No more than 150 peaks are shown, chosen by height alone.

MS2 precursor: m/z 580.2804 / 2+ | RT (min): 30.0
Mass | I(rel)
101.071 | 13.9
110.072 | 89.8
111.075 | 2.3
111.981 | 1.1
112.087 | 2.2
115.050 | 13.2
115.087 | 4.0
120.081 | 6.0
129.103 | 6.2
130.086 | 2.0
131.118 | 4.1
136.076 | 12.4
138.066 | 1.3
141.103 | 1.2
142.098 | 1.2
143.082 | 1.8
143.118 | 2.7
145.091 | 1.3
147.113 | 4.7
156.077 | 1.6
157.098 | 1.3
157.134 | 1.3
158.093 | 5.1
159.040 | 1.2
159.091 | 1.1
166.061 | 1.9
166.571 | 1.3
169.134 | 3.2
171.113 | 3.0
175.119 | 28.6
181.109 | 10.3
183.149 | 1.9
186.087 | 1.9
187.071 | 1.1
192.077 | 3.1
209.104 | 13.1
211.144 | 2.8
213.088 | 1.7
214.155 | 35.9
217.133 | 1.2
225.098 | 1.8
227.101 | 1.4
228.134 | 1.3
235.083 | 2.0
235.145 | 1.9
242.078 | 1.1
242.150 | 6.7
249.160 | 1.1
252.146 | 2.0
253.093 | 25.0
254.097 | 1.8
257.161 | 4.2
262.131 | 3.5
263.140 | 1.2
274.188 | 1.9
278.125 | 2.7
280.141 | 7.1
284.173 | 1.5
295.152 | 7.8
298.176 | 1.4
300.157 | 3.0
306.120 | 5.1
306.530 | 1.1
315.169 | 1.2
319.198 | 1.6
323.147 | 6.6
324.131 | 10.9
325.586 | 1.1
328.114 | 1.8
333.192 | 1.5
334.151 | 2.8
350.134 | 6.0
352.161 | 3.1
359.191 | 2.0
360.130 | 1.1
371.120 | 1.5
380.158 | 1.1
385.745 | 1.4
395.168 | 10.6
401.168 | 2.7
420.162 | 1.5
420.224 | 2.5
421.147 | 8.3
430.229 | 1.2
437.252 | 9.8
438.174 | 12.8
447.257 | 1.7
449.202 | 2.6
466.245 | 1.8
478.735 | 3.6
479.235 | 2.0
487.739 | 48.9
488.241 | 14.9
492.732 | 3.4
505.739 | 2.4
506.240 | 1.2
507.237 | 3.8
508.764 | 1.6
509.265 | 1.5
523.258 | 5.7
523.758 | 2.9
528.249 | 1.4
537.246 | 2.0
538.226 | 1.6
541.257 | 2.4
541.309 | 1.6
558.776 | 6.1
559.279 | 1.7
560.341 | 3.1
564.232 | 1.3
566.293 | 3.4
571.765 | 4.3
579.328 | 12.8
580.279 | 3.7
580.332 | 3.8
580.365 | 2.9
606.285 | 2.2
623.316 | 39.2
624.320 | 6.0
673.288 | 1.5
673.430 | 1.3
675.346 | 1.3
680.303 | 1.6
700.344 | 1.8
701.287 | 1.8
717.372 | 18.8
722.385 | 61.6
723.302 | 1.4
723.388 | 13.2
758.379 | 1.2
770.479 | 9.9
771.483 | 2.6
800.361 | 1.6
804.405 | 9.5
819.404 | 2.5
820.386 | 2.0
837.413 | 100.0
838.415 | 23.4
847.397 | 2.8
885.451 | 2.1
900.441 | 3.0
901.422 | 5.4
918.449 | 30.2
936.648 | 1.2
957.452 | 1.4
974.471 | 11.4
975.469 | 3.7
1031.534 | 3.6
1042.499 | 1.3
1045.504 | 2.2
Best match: [+43.0058]-AAHDVGEYVR [near certain]
Modified residues: carbamylation on the N-terminus
Monoisotopic mass: 1158.5418 Da
Explained intensity: 66%
Source protein: V-type proton ATPase subunit H (ATP6V1H, Q9UI12)
Observed mass: 1158.546 Da
Order not shown by the fragments: none
Explained peaks: 837.41 [y7] | 110.07 [imm. H] | 722.39 [y6] | 487.74 [y8++] | 623.32 [y5] | 175.12 [y1] | 253.09 [HD internal] | 838.42 [y7 13C] | 488.24 [y8++ 13C] | 115.05 [b1] | 723.39 [y6 13C] | 209.10 [AH internal] | 438.17 [b4] | 136.08 [imm. Y] | 974.47 [y8] | 324.13 [AHD internal] | 181.11 [AH-CO internal] | 437.25 [y3] | 295.15 [a3] | 323.15 [b3] | 129.10 [VG-CO internal] | 350.13 [GEY internal] | 624.32 [y5 13C] | 523.26 [y9++] | 158.09 [a2] | 571.77 [p-NH3++] | 257.16 [y2-NH3] | 975.47 [y8 13C] | 580.28 [p++] | 478.74 [y8-H2O++] | 566.29 [y4] | 352.16 [HDV internal] | 523.76 [y9++ 13C] | 401.17 [DVGE internal] | 449.20 [VGEY internal] | 819.40 [y7-H2O] | 420.22 [y3-NH3] | 111.08 [imm. H 13C] | 606.29 [y5-NH3] | 112.09 [imm. R-NH3] | 1045.50 [y9] | 820.39 [y7-NH3] | 479.24 [y8-H2O++ 13C] | 537.25 [b5] | 186.09 [b2] | 274.19 [y2] | 235.15 [YV-CO internal] | 225.10 [HD-CO internal] | 254.10 [HD internal 13C] | 420.16 [b4-H2O] | 723.30 [b7] | 957.45 [y8-NH3] | 157.10 [VG internal] | 263.14 [YV internal] | 187.07 [GE internal]

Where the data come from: Organism: Homo sapiens. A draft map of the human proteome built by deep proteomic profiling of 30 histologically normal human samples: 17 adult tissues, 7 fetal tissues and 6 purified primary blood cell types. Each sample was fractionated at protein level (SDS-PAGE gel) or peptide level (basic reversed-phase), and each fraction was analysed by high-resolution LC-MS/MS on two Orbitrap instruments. Conditions of this sample: clinical group: histologically normal; time: adult; material: kidney; extract: basic reversed-phase peptide fractionation; method: basic reversed-phase fractionation, LTQ Orbitrap Velos; fraction: 24. Fragmentation = HCD.